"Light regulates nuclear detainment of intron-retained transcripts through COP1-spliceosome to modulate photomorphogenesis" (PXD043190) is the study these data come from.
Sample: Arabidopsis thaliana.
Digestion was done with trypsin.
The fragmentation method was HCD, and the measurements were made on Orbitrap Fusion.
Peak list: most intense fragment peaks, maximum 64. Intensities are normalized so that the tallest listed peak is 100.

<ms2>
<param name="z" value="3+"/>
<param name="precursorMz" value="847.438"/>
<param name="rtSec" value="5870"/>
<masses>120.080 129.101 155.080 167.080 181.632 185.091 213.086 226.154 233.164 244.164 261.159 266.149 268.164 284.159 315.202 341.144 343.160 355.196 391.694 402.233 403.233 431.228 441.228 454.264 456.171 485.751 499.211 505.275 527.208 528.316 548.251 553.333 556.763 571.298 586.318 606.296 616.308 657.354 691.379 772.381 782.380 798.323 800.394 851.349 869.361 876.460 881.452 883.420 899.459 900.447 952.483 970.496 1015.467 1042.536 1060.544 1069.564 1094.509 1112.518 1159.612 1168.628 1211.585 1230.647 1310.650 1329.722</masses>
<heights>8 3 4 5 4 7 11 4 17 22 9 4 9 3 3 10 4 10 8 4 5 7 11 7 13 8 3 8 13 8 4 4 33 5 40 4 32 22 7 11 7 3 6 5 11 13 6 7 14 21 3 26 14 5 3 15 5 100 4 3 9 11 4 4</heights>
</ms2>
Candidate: LFPGLYGQPSVAVVPDQDAPSSAPK
Conf.: 99%
Other contenders: none in contention
Modifications: none
Backbone bonds with an ion: 17 of 24
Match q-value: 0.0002
Precursor neutral mass: 2539.292 Da
Residues whose order the peaks leave open: L1-F2, P3-L5, G7-Q8, P9-S10, P20-S21, P24-K25
Assignments: 120.080 = imm. F; 129.101 = y1-18; 155.080 = int(PG); 167.080 = int(PS-18); 185.091 = int(PS); 213.086 = int(PD); 226.154 = y2-18; 233.164 = a2; 244.164 = y2; 261.159 = b2; 266.149 = int(PSV-18); 268.164 = int(PGL); 284.159 = int(PSV); 315.202 = y3; 341.144 = int(PDQ); 343.160 = int(APSS); 355.196 = int(PSVA); 402.233 = y4; 431.228 = int(PGLY); 454.264 = int(PSVAV); 456.171 = int(PDQD); 527.208 = int(PDQDA); 528.316 = b5; 548.251 = y11-17^2; 553.333 = int(PSVAVV); 556.763 = y11^2; 586.318 = y6; 606.296 = y12^2; 616.308 = int(PGLYGQ); 657.354 = y7; 691.379 = b6; 772.381 = y8; 876.460 = b8; 883.420 = y9-17; 900.447 = y9; 1015.467 = y10; 1042.536 = b10-18; 1060.544 = b10; 1094.509 = y11-18; 1112.518 = y11; 1159.612 = b11; 1211.585 = y12; 1230.647 = b12; 1310.650 = y13; 1329.722 = b13